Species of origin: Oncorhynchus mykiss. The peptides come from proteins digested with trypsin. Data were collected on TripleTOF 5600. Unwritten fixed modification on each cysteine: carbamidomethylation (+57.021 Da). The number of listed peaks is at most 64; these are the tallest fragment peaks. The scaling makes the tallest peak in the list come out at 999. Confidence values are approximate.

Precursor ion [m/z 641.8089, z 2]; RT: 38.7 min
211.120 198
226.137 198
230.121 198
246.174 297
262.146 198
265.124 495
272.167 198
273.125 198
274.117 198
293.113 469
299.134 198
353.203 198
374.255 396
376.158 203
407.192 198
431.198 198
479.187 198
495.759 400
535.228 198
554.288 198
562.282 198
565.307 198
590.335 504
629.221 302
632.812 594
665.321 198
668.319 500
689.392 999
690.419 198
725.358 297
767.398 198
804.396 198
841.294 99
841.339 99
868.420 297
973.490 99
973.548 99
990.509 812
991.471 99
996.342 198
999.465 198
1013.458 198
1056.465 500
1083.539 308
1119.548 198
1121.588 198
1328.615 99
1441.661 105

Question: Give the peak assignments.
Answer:
| m/z | ion |
|---|---|
| 265.12 | a2 |
| 293.11 | b2 |
| 374.26 | y3 |
| 479.19 | b3 |
| 495.76 | y8²⁺ |
| 590.34 | y5 |
| 632.81 | parent-H2O²⁺ |
| 689.39 | y6 |
| 973.49 | y8-NH3 |
| 990.51 | y8 |
| 1119.55 | y9 |

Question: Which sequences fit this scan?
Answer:
#1 YEWDVSEARK (99%)